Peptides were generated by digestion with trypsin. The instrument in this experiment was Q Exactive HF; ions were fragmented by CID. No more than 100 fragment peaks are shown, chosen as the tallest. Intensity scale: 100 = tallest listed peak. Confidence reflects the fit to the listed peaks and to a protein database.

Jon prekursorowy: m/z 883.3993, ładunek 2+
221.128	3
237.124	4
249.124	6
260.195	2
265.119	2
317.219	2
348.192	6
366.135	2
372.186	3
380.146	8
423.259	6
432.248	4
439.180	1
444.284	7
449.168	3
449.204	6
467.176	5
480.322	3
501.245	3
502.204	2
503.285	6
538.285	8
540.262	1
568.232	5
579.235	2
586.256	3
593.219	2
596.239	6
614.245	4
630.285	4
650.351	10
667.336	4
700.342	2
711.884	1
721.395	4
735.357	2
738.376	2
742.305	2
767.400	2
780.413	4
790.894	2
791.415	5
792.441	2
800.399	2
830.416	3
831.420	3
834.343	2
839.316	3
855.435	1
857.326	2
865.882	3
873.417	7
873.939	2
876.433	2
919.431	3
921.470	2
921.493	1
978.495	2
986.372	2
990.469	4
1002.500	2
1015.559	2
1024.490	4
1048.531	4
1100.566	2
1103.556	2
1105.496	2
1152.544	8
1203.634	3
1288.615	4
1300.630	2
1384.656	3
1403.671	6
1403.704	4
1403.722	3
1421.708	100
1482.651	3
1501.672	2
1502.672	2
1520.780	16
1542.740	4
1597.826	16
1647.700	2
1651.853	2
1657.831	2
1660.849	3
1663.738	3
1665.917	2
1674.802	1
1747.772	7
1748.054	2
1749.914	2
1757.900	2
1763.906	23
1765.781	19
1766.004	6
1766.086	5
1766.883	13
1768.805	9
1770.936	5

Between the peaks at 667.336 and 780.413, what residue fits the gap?
The residue mass of leucine or isoleucine (L/I) is 113.084, which matches the gap of 113.077.

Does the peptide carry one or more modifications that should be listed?
None.

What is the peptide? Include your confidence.
1. TYDSFQDELEDYIK - almost certain

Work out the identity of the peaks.
237.124 a2 | 260.195 y2 | 265.119 b2 | 380.146 b3 | 423.259 y3 | 439.180 a4 | 449.168 b4-H2O | 467.176 b4 | 538.285 y4 | 596.239 b5-H2O | 614.245 b5 | 667.336 y5 | 742.305 b6 | 780.413 y6 | 839.316 b7-H2O | 857.326 b7 | 986.372 b8 | 1024.490 y8 | 1152.544 y9 | 1501.672 y12 | 1502.672 y12 isotope | 1647.700 y13-NH3 | 1765.781 precursor

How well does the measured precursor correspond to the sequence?
Theory gives m/z 883.3938; the error is then +6.2 ppm.

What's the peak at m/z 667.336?
The signal at m/z 667.336 corresponds to y5, namely the last 5 residues (EDYIK), charge 1+.

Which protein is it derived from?
Zinc finger matrin-type protein 1 (Zmat1, Q3V0C1), residues 376 to 389.